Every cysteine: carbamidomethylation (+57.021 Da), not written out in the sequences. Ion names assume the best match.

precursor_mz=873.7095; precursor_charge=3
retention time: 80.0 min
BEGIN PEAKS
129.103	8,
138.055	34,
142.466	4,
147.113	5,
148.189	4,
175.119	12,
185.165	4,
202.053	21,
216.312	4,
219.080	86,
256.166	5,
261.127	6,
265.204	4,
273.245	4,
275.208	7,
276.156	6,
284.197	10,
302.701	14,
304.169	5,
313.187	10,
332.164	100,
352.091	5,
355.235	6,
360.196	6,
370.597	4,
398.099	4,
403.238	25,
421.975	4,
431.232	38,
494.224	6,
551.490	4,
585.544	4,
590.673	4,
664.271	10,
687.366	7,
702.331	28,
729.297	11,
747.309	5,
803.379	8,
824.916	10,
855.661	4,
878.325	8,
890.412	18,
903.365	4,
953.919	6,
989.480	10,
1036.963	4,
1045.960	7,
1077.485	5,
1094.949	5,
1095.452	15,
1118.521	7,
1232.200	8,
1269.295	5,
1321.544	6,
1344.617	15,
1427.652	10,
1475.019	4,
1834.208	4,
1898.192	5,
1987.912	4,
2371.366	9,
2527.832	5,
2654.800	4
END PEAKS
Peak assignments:
332.164 → b3
219.080 → b2
431.232 → b4
702.331 → y6
403.238 → a4
890.412 → y8
1344.617 → y12
1427.652 → y13-H3PO4
664.271 → int. PSS[Phospho]PSK
989.480 → y9
313.187 → int. PSK
129.103 → y1-H2O
803.379 → y7
1118.521 → y10
1045.960 → y19-H3PO4++
261.127 → int. M[Oxidation]I
360.196 → int. M[Oxidation]IV
953.919 → y17-H3PO4++
276.156 → y2
147.113 → y1
304.169 → a3
352.091 → int. PSS[Phospho]
1094.949 → y19++
1987.912 → b19-H3PO4
ID: AM[Oxidation]IVPSS[Phospho]PSKT[Phospho]PEEVSTPAEEEK (75%); AM[Oxidation]IVPSSPS[Phospho]KT[Phospho]PEEVSTPAEEEK (10%); AM[Oxidation]IVPSS[Phospho]PS[Phospho]KTPEEVSTPAEEEK (10%)
The peaks do not settle the modification site.
Neutral mass: 2618.107 Da

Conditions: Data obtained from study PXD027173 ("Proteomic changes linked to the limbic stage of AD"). In terms of species, the sample is from Homo sapiens. Sample conditions: material: brain tissue, CA1 field of hippocampus; clinical group: Alzheimer's disease (Braak stage III-IV); extract: Fe(III)-IMAC phosphopeptide enrichment. Enzyme: trypsin. Mass spectrometer Q Exactive HF, fragmentation HCD.